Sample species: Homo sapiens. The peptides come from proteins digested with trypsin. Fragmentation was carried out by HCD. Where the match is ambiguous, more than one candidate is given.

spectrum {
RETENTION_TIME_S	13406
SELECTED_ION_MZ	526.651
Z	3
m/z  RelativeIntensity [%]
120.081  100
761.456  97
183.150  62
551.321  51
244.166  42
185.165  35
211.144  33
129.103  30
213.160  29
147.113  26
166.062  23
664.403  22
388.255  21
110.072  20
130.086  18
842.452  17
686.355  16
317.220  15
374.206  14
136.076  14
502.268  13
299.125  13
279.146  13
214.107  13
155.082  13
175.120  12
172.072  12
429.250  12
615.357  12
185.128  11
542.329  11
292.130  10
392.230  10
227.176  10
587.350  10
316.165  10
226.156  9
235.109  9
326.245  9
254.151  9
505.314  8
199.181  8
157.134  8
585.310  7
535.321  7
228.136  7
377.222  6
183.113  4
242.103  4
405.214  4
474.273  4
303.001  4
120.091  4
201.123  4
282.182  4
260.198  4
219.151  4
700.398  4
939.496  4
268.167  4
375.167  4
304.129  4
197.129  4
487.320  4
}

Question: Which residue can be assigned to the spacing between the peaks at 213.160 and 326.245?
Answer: The gap amounts to 113.085; the matching residue is leucine or isoleucine (L/I) at residue mass 113.084.

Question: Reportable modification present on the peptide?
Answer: Nope.

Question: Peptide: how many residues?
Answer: It contains 15 residues.

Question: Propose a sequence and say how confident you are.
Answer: VLLASSFVPIYAGLK
Confidence: very high

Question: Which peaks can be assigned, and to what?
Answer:
- 120.08: imm F
- 129.10: y1-H2O
- 130.09: y1-NH3
- 136.08: imm Y
- 147.11: y1
- 157.13: internal LA-CO
- 183.15: internal PI-CO
- 185.13: internal LA
- 185.17: a2
- 197.13: internal VP
- 199.18: internal LL-CO
- 211.14: internal PI
- 213.16: b2
- 227.18: internal LL
- 235.11: internal SF
- 260.20: y2
- 292.13: internal YAG
- 317.22: y3
- 326.25: b3
- 374.21: internal PIY
- 388.26: y4
- 405.21: internal IYAG
- 502.27: internal PIYAG
- 551.32: y5
- 664.40: y6
- 700.40: b7-H2O
- 761.46: y7

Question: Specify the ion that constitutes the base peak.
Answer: Assignment for m/z 120.081: imm F, i.e. the immonium ion of phenylalanine.

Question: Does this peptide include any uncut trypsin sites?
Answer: Count: 0.

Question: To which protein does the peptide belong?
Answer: Patatin-like phospholipase domain-containing protein 4 (PNPLA4, P41247), residues 138 to 152.